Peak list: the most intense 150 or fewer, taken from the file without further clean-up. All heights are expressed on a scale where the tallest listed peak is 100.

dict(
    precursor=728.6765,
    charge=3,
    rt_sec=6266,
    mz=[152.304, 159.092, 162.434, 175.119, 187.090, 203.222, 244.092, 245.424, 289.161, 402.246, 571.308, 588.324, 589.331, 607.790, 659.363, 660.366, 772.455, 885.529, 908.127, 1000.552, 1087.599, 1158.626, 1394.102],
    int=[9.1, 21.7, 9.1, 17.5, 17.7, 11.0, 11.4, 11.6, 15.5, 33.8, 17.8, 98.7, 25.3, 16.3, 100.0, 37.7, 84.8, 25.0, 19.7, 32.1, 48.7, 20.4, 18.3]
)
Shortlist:
  MMEDYENLASDLLAWINR, confident, 99%
PTMs: none
Molecular formula: C95H146N24O31S2
Share of listed intensity explained: 81%
Bond coverage: 10 of 17
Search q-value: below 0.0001
Precursor neutral mass: 2183.008 Da
Stretches of unproven order: M1-L8
Assignments:
- y5, 659.363
- y4, 588.324
- y6, 772.455
- y9, 1087.599
- y5 M+1, 660.366
- y3, 402.246
- y8, 1000.552
- y4 M+1, 589.331
- y7, 885.529
- W immonium, 159.092
- y10, 1158.626
- y1, 175.119
- y2, 289.161
- int(EN), 244.092

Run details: The protease used was trypsin. The experiment used HCD for fragmentation.